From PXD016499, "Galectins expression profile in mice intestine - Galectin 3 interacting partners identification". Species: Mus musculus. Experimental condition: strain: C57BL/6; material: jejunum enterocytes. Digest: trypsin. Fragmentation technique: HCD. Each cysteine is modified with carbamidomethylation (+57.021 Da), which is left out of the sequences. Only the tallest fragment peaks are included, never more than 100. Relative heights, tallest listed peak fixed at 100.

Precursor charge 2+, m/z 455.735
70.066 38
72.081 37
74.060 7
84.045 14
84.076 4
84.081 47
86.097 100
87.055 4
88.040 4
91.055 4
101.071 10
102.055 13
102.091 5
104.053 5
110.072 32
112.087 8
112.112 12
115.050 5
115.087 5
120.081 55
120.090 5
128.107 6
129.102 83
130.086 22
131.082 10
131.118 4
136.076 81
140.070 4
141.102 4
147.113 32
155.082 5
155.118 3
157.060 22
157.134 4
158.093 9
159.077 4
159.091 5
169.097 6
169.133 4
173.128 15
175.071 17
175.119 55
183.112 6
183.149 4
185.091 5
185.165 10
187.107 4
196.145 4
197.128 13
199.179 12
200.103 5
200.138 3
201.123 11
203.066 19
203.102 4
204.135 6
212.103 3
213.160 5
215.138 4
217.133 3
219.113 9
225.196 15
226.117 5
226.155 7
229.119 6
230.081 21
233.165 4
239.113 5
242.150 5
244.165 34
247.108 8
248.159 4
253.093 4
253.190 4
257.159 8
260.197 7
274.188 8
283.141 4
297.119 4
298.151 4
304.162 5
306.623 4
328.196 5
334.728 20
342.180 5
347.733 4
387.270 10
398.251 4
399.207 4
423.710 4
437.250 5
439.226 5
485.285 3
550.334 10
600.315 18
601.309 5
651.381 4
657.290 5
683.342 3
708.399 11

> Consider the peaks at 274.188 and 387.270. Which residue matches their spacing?
That is a gap of 113.082, so it matches leucine or isoleucine (L/I) (residue mass 113.084).

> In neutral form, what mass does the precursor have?
That works out to 909.455 Da: (m/z − 1.00728) × 2.

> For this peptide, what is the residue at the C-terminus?
Arginine (R).

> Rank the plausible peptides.
1) SDGTYLVR	firm

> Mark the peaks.
  175.12 y1
  274.19 y2
  387.27 y3
  550.33 y4
  651.38 y5
  708.40 y6
  203.07 b2
  158.09 y1-NH3
  257.16 y2-NH3
  175.07 a2
  72.08 immonium V
  74.06 immonium T
  86.10 immonium L/I
  88.04 immonium D
  112.09 immonium R-NH3
  136.08 immonium Y

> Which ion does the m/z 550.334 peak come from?
That peak, m/z 550.334, is y4: the last 4 residues (YLVR), charge 1+.

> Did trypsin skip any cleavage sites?
There are none.

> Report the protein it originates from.
Proto-oncogene vav (Vav1, P27870), residues 689 to 696.